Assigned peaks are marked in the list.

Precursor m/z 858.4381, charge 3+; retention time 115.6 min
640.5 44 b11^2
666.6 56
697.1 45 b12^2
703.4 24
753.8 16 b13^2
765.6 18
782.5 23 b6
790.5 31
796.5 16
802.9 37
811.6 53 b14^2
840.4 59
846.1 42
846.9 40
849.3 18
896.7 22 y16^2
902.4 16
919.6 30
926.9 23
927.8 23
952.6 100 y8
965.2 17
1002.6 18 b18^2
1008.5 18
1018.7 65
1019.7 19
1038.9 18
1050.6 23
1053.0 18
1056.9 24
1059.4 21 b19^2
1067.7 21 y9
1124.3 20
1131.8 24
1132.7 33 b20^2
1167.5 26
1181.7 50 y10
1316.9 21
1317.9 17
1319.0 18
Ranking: {"QQFHIQPETGLLNDPN(+0.98)GLIFYK": "85%"}
Molecular formula: C119H177N29O35; Error: -1.4 ppm; Matched intensity: 37%; Protein: Sucrose-6-phosphate hydrolase (scrB, A0A0H3K9M9); Location: 35-56; Precursor neutral mass: 2572.292 Da; Residues the ladder does not order: Q1-Q6, P7-L11, P15-L18, Y21-K22

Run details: The analysed material came from Staphylococcus aureus subsp. aureus str. Newman. Experimental condition: strain: Newman; material: cells; medium: chemically defined medium without methionine; treatment: methionine addition after methionine deprivation; dose: 10 mM methionine; time: 240 min after methionine addition; method: Orbitrap Elite, label-free. The proteins had been digested by trypsin. Ions fragmented via CID. Fragment m/z values are accurate only to about 0.5.